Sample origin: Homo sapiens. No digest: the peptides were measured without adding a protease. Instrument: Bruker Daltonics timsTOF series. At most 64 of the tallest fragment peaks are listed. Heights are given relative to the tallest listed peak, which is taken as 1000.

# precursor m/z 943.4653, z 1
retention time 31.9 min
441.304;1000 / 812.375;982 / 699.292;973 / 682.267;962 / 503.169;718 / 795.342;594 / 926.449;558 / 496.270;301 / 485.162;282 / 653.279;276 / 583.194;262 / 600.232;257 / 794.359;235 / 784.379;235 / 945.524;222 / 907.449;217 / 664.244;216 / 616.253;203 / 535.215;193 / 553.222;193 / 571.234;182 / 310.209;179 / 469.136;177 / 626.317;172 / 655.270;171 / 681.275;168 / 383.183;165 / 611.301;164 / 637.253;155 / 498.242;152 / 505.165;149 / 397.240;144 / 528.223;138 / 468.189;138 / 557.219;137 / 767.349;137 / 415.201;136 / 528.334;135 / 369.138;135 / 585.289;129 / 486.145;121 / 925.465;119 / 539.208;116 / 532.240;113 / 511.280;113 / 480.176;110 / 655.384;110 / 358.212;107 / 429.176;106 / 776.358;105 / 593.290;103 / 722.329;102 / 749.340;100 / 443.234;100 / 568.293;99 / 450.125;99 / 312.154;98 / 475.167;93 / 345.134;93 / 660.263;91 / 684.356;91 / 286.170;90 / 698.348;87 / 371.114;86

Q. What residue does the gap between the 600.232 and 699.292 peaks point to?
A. A residue mass of 99.068, that of valine (V), matches the observed gap of 99.060.

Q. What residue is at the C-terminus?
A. Leucine or isoleucine [L/I].

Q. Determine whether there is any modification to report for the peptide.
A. No, none to report.

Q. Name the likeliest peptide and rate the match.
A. GEDNSPVIL [confident, 99%]

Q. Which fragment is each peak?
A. 441.304 = y4; 528.334 = y5; 503.169 = b5; 600.232 = b6; 699.292 = b7; 812.375 = b8; 485.162 = b5-H2O; 486.145 = b5-NH3; 583.194 = b6-NH3; 681.275 = b7-H2O; 682.267 = b7-NH3; 794.359 = b8-H2O; 795.342 = b8-NH3; 784.379 = a8; 925.465 = parent-H2O; 926.449 = parent-NH3; 310.209 = internal PVI; 397.240 = internal SPVI

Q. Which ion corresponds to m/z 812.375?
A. The identity of the m/z 812.375 peak is b8: the first 8 residues (GEDNSPVI), charge 1+.

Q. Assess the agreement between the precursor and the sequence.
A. Calculated m/z: 943.4731; error: -8.3 ppm.

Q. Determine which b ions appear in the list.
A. b5, b6, b7 and b8.